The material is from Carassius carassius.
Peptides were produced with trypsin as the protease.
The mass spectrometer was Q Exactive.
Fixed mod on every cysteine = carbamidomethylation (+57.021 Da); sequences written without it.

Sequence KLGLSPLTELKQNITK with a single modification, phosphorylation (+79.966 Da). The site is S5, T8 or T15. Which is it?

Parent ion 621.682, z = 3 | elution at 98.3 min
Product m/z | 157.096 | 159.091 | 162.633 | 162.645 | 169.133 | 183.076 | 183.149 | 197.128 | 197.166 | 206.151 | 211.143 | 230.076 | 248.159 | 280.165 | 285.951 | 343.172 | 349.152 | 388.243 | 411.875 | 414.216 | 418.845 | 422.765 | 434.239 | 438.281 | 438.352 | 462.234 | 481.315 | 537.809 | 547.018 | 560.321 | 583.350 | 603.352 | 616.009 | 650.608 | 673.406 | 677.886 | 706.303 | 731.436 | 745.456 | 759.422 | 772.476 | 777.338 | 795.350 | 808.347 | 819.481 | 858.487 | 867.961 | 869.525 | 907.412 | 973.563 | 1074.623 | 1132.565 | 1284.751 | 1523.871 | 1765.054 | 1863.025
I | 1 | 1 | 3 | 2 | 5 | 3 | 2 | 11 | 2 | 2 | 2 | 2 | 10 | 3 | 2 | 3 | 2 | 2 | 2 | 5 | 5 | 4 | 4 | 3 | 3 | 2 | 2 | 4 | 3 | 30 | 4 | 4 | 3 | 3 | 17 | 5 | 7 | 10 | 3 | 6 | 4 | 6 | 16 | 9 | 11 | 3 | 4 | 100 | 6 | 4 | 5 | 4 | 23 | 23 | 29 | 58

Modified at S5: KLGLS[+79.9663]PLTELKQNITK. Checked against y(9)++ at 537.809, y(9) at 1074.623 and y(11) at 1284.751: S5 fits, no fit for T8. Ion evidence (y(2) at 248.159, y(6) at 731.436 and y(11) at 1284.751) fits S5, not T15.

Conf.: 0.99
Annotation:
y(2): 248.159
y(7)++: 422.765
b(5)-H3PO4: 481.315
y(9)++: 537.809
y(5): 603.352
precursor-NH3+++: 616.009
y(6): 731.436
y(15)++: 867.961
y(8): 973.563
y(9): 1074.623
y(11): 1284.751
y(14)-H3PO4: 1523.871
precursor: 1863.025